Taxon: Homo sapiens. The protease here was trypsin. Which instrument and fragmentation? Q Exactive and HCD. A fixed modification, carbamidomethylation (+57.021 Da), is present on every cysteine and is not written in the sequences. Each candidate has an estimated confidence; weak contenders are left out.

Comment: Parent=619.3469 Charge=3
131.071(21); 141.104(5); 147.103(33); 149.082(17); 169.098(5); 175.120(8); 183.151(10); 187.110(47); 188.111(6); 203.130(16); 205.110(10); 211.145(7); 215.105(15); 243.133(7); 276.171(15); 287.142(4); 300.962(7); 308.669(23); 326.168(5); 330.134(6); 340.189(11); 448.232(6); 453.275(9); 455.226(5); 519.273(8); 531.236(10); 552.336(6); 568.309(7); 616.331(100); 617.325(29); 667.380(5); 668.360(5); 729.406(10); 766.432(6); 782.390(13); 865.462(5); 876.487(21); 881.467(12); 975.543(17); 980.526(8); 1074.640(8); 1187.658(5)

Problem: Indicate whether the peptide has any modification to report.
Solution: No, none.

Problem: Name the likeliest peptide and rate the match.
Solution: DVDPIELVVFLPALCR 99%

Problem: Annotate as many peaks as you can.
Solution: {"internal PA-CO": 141.104, "internal PA": 169.098, "y1": 175.120, "internal PI-CO": 183.151, "a2": 187.110, "a2 M+1": 188.111, "internal PI": 211.145, "b2": 215.105, "internal IE": 243.133, "y5++": 308.669, "b3": 330.134, "internal PIE": 340.189, "y3": 448.232, "internal PIEL": 453.275, "y4": 519.273, "y5": 616.331, "y6": 729.406, "b7": 782.390, "y7": 876.487, "b8": 881.467, "y8": 975.543, "b9": 980.526, "y9": 1074.640}

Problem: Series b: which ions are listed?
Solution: b2, b3, b7, b8 and b9.

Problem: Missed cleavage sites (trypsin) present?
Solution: No site was missed.

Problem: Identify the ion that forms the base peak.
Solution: You are looking at y5 at m/z 616.331, which corresponds to the last 5 residues (PALCR), charge 1+.

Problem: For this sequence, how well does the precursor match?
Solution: Calculated m/z 619.3377 implies an error of +14.8 ppm.